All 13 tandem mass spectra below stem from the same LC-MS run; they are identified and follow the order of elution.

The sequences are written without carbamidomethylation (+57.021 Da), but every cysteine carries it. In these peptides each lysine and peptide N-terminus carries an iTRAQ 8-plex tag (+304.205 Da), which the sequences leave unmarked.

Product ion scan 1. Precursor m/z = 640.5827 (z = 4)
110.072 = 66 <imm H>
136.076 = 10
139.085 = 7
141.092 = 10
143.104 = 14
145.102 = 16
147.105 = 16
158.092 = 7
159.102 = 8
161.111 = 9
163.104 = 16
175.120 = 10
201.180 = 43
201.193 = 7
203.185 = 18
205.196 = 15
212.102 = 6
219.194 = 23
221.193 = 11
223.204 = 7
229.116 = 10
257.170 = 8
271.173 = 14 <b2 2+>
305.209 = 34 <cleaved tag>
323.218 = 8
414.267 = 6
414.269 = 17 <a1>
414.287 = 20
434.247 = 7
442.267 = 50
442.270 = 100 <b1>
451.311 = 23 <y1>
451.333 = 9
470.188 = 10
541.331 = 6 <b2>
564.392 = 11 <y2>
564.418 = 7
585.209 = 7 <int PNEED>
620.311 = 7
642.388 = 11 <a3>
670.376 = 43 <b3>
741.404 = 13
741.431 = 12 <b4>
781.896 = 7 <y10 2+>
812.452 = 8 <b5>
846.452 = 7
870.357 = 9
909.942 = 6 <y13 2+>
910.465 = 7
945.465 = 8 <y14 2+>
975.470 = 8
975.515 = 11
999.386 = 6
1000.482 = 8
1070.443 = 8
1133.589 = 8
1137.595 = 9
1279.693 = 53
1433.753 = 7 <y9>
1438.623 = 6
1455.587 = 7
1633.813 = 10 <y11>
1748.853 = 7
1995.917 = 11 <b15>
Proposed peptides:
1. HVEAANAEERPNEEDLK (confidence 99%)
Matched intensity: 42%
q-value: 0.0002

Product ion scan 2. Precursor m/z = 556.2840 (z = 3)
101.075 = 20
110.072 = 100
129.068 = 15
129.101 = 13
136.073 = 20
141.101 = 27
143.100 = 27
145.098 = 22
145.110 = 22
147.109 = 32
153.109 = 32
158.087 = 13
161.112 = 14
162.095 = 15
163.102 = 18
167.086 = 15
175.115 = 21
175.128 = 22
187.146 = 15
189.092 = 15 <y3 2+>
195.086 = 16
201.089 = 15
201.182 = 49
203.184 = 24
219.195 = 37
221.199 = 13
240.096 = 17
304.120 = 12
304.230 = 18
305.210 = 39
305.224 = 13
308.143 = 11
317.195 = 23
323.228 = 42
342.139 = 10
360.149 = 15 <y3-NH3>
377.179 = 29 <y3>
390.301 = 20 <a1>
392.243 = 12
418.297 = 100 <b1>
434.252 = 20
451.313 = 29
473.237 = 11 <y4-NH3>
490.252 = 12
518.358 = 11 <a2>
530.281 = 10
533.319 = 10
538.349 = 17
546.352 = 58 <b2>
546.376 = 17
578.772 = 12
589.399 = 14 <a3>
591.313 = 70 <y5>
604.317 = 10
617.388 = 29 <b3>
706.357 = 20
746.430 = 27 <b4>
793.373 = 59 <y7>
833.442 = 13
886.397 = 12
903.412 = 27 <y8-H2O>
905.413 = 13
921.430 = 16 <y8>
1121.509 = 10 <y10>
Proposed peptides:
1. IQAEQSDTISDR (confidence 99%)
Matched intensity: 34%
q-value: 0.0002

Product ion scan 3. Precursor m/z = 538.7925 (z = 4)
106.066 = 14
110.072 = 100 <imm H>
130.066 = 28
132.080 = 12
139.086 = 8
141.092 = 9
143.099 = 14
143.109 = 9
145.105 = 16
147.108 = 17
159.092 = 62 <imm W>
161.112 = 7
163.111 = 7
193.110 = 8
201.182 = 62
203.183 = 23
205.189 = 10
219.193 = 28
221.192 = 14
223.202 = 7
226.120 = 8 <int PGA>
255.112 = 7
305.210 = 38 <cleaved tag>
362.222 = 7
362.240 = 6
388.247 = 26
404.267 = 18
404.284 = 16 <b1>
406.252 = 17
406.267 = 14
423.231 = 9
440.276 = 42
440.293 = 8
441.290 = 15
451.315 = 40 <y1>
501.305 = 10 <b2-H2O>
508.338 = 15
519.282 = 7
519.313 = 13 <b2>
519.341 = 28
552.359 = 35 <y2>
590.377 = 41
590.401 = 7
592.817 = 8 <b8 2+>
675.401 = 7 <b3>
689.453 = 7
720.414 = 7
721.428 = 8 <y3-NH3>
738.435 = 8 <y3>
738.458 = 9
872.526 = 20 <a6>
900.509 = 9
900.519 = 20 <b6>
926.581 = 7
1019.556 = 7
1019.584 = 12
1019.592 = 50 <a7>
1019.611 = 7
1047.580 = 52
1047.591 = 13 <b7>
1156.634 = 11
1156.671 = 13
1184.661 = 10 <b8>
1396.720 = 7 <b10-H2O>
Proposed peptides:
1. VDRPGAFHTEWTK (confidence 99%)
Matched intensity: 40%
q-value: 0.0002

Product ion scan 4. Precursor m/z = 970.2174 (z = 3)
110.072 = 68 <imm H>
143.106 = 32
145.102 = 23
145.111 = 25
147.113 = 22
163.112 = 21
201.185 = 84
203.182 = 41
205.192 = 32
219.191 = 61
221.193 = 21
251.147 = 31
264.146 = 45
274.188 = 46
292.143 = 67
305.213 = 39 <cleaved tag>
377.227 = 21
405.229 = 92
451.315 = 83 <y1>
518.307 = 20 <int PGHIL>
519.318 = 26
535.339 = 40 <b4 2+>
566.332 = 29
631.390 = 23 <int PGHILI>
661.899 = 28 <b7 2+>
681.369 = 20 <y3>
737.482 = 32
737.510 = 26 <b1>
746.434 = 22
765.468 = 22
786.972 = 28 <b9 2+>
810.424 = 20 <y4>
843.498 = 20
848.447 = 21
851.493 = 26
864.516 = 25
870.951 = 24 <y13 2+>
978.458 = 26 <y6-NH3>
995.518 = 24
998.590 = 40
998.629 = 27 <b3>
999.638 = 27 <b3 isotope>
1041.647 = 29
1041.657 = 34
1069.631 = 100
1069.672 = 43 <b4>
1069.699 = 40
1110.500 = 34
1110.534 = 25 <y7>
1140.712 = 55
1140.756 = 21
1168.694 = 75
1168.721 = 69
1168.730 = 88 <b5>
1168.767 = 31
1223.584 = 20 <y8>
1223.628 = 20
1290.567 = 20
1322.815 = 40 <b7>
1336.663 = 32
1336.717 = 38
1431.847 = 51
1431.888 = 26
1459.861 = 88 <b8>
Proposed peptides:
1. KFNAVPGHILIDQGEDDK (confidence 99%)
Matched intensity: 33%
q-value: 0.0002

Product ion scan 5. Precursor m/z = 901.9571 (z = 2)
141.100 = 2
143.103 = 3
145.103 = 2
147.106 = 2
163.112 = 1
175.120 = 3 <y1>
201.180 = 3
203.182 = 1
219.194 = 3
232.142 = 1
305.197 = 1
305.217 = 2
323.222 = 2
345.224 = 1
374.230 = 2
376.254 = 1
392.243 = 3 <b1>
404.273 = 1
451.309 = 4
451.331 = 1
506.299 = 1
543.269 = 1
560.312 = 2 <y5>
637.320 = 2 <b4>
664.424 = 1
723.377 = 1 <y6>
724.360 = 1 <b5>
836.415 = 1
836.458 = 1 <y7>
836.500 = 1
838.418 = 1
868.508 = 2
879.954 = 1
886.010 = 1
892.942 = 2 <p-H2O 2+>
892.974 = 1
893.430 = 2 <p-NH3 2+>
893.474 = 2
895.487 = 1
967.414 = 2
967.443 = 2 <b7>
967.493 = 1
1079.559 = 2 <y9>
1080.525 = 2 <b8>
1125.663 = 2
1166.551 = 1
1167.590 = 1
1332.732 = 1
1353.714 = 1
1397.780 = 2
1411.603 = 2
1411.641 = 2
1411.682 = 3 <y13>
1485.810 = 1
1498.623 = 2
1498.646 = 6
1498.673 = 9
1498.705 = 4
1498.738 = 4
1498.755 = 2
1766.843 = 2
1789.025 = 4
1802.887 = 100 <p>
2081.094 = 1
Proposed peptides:
1. SGGMSNELYNSIAR (confidence 90%)
Matched intensity: 56%
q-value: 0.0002

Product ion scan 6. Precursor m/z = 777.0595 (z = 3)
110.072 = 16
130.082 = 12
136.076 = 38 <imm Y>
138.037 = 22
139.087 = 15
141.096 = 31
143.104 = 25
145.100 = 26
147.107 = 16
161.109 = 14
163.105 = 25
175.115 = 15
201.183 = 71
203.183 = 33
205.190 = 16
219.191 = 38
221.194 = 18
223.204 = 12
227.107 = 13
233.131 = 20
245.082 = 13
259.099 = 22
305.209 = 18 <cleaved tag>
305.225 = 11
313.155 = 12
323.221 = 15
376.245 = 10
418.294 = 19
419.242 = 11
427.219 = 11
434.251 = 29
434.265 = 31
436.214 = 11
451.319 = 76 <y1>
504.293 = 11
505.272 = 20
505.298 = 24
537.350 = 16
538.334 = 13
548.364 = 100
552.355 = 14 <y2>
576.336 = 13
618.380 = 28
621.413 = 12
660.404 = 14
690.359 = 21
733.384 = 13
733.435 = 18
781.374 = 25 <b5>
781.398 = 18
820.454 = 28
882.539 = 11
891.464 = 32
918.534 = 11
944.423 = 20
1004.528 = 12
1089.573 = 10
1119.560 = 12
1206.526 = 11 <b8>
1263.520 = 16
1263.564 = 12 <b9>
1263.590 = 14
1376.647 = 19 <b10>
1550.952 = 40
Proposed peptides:
1. TGGTCYFDGLATQTTK (confidence 90%)
Matched intensity: 15%
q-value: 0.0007

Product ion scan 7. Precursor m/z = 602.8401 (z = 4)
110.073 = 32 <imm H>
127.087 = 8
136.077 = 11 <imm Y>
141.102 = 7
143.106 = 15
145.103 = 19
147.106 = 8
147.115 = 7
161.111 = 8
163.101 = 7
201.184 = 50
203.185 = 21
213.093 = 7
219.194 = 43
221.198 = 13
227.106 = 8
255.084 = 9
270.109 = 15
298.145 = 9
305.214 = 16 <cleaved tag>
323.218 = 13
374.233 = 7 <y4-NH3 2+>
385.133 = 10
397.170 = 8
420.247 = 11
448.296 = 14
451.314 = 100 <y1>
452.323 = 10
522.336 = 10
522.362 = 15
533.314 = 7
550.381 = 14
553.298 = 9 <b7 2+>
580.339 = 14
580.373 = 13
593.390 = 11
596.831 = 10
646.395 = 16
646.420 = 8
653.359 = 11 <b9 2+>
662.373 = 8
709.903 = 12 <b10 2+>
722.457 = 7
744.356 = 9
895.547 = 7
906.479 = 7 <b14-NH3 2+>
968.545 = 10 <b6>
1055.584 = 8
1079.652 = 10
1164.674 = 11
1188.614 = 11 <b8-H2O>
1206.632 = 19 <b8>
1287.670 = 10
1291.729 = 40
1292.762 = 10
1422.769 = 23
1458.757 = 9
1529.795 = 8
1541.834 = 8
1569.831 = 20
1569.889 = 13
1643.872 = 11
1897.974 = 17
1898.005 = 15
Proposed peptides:
1. TIAYTNHTVLPEALEK (confidence 90%)
Matched intensity: 26%
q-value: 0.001

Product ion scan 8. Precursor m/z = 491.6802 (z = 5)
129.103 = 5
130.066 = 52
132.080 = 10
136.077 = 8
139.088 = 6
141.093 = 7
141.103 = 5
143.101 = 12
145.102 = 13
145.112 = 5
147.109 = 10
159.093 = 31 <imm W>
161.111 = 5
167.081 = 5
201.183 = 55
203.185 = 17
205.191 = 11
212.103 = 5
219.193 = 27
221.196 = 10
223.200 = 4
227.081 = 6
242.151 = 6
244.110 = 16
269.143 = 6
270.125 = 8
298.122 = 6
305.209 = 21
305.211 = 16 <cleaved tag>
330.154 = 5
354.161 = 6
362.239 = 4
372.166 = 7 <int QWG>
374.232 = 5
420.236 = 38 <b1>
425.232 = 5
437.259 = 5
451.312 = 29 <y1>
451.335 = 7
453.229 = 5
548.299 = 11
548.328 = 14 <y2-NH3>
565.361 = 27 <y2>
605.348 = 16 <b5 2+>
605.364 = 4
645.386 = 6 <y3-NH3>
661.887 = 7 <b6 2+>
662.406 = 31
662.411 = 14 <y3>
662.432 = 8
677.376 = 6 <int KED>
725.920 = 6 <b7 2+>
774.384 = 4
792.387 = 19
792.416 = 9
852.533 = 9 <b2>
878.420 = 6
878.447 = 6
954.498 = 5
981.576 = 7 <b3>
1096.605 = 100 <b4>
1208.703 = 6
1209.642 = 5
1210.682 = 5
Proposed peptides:
1. DKEDILQWGVPNK (confidence 99%)
Matched intensity: 40%
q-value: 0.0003

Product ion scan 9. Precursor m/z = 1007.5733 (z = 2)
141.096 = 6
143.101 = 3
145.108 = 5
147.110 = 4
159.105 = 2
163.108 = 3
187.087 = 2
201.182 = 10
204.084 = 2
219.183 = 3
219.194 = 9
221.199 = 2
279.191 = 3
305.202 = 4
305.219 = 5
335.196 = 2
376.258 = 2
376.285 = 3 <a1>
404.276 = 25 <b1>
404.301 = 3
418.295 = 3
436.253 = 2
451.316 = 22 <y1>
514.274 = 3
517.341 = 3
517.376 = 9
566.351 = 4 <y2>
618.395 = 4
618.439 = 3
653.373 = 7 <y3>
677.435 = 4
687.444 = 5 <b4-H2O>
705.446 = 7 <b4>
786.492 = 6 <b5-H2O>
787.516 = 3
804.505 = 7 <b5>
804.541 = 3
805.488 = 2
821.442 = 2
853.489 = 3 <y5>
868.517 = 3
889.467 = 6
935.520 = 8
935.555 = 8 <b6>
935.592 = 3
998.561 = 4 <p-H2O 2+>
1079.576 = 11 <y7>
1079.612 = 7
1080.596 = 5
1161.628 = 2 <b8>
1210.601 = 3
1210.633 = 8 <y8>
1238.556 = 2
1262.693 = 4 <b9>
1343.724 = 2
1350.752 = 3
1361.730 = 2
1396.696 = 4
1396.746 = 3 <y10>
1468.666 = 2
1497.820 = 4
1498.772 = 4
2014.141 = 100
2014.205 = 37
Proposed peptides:
1. VITSVMPETVSDK (confidence 99%)
Matched intensity: 29%
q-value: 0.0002

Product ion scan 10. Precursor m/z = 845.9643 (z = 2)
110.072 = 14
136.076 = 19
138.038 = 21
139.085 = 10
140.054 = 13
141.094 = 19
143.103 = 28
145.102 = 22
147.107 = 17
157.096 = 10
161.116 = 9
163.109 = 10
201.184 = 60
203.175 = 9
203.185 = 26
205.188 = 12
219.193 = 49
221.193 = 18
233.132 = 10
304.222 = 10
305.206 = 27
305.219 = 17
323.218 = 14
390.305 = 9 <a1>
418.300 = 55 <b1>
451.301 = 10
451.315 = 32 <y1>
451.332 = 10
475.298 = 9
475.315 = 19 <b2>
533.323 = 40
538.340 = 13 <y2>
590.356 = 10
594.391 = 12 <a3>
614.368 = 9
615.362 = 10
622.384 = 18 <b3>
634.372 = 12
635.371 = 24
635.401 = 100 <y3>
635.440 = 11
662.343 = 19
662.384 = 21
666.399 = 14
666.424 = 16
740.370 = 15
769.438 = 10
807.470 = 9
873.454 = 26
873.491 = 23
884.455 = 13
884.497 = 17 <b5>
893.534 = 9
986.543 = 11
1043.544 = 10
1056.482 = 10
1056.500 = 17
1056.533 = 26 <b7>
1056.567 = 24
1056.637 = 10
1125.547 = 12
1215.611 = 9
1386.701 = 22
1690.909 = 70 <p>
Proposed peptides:
1. LGFFDGDPSK (confidence 99%)
Matched intensity: 29%
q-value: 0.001

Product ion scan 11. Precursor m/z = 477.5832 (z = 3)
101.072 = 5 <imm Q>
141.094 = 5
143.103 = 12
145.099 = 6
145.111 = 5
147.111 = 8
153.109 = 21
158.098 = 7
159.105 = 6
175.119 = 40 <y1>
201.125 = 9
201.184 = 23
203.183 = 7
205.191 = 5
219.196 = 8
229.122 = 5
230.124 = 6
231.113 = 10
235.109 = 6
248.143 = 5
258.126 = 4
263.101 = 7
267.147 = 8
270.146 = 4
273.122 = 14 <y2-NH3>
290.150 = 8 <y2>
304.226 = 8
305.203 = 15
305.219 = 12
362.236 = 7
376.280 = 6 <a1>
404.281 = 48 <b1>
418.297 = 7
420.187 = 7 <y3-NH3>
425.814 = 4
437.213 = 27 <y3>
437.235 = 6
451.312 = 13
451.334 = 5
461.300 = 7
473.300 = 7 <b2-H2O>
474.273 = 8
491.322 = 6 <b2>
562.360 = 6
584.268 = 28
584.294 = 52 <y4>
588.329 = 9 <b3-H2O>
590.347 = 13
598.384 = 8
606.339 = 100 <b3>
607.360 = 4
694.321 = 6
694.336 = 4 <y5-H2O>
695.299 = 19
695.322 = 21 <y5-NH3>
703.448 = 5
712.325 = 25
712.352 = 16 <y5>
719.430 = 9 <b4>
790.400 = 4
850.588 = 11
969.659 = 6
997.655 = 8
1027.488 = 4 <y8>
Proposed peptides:
1. VSDIQFFDR (confidence 99%)
Matched intensity: 48%
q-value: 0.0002

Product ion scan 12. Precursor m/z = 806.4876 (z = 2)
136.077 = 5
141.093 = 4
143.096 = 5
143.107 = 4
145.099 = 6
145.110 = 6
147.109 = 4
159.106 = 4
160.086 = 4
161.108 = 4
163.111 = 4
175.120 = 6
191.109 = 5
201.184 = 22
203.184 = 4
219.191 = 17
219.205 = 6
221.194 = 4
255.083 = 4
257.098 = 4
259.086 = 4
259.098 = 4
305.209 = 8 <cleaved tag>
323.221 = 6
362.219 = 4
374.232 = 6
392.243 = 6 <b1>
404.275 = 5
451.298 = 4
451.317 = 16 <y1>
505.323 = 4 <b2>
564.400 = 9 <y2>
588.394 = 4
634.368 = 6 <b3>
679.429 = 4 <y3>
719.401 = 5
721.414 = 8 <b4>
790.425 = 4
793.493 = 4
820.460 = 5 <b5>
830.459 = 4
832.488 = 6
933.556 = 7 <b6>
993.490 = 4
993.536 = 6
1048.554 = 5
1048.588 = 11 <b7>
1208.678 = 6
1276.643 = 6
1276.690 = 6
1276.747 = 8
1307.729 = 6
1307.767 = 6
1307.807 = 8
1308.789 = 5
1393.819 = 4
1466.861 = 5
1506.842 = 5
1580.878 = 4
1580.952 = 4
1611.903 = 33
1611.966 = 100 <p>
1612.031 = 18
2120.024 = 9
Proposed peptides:
1. SIESVLDLK (confidence 90%)
Matched intensity: 36%
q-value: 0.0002
Organism: Arachis hypogaea

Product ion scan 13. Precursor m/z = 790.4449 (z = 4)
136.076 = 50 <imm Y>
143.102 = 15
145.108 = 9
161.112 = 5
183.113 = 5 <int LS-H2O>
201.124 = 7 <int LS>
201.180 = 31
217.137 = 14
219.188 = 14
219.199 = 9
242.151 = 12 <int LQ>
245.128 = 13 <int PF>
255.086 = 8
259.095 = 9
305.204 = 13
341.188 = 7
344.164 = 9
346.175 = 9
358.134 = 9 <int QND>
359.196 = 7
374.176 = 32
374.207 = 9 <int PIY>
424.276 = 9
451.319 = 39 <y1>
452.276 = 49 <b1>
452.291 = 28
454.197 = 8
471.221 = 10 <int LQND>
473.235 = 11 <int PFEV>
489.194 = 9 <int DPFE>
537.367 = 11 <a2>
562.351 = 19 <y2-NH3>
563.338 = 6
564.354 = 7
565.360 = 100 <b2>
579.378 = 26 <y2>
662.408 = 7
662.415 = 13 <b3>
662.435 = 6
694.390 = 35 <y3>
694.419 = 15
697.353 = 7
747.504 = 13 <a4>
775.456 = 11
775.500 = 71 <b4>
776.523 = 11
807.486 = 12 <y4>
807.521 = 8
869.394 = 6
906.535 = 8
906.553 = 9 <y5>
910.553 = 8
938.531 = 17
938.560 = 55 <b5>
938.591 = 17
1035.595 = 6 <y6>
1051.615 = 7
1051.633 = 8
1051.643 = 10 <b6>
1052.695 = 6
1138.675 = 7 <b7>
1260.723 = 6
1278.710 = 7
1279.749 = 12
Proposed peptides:
1. FLPIYLSTGILQNDPFEVLDQK (confidence 99%)
Matched intensity: 59%
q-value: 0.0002
Organism: Arachis hypogaea

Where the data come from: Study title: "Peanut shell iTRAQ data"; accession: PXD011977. The sample comes from Arachis hypogaea. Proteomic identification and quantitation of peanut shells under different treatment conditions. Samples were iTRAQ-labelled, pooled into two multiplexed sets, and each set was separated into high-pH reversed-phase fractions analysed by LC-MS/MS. Experimental condition: run type: fraction series; material: shell; extract: high-pH reversed-phase peptide fraction; itraq channels: mixed treatment conditions. Peptides were generated by digestion with trypsin. The experiment used TripleTOF 5600 as its mass spectrometer.